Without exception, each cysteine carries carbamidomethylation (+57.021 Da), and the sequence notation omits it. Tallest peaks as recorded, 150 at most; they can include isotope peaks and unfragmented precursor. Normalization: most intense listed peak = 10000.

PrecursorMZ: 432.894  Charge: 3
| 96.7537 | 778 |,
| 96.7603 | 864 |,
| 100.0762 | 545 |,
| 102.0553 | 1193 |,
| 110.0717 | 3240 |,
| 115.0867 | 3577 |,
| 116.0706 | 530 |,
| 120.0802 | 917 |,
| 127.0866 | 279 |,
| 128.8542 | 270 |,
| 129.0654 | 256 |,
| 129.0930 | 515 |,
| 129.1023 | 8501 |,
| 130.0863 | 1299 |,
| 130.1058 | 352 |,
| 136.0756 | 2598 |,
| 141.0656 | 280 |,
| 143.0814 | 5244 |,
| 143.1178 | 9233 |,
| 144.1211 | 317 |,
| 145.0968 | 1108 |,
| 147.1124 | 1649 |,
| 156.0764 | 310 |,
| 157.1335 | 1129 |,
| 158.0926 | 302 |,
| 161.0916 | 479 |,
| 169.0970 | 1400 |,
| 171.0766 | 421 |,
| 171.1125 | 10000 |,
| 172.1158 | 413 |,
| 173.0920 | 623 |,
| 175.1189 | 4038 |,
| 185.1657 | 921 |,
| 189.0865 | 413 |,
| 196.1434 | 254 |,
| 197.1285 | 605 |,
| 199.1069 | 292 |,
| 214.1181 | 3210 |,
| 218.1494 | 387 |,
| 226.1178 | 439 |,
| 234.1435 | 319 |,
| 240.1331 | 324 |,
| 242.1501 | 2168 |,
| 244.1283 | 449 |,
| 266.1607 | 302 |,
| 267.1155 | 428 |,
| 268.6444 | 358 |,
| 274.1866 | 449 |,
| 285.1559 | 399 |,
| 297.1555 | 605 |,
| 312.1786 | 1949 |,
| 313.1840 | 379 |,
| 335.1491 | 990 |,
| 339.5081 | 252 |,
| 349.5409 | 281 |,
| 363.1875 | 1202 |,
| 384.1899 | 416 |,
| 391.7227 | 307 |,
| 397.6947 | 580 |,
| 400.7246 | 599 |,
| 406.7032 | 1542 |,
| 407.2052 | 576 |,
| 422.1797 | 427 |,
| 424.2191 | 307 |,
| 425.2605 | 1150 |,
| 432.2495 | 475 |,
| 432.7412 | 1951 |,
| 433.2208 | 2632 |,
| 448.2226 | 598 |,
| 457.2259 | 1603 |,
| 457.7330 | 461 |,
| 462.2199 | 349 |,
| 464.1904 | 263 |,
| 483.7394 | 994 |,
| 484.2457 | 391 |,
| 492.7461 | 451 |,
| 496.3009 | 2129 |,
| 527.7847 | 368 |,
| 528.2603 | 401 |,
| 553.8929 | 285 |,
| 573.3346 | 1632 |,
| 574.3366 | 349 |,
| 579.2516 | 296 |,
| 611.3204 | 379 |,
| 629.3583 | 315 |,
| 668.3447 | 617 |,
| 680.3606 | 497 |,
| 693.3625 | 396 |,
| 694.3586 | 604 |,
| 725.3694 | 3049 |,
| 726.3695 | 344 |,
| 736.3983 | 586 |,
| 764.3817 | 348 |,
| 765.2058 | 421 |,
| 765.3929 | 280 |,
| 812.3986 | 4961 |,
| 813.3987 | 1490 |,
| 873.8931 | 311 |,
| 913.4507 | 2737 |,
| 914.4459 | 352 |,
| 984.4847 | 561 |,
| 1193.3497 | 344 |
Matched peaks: y1 = 175.1189, y2 = 312.1786, y3 = 425.2605, y4 = 496.3009, y5 = 611.3204, y6 = 668.3447, y7 = 725.3694, y7²⁺ = 363.1875, y8 = 812.3986, y8²⁺ = 406.7032, y9 = 913.4507, y9²⁺ = 457.2259, y10 = 984.4847, y10²⁺ = 492.7461, y11²⁺ = 528.2603, b2 = 171.1125, b3 = 242.1501, y1-NH3 = 158.0926, y5-H2O²⁺ = 297.1555, y8-H2O²⁺ = 397.6947, y9-H2O²⁺ = 448.2226, y10-H2O²⁺ = 483.7394, a2 = 143.1178, internal AA-CO = 115.0867, internal AA = 143.0814, internal AT-CO = 145.0968, internal TS-CO = 161.0916, internal TS-H2O = 171.0766, internal AT = 173.0920, internal TS = 189.0865, internal AAA = 214.1181, internal AAT-H2O = 226.1178, internal AAT = 244.1283, internal AAAA = 285.1559, imm H = 110.0717, a2 isotope = 144.1211, b2 isotope = 172.1158, y2 isotope = 313.1840, y8²⁺ isotope = 407.2052, y10-H2O²⁺ isotope = 484.2457, y7 isotope = 726.3695, y8 isotope = 813.3987, y9 isotope = 914.4459
Rank 1: VAAAATSGGDAIHR (confidence 0.99)
Elemental formula: C53H89N19O19
Monoisotopic mass: 1295.6582 Da
Bonds covered: 12 of 13
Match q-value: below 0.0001
Source protein: Uncharacterized protein (TRIADDRAFT_32291, B3SAD1)
Location: 97-110

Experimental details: The sample derives from Trichoplax sp. H2. Sample conditions: material: whole animals. The digest was prepared with trypsin. Which instrument and fragmentation? Q Exactive and HCD.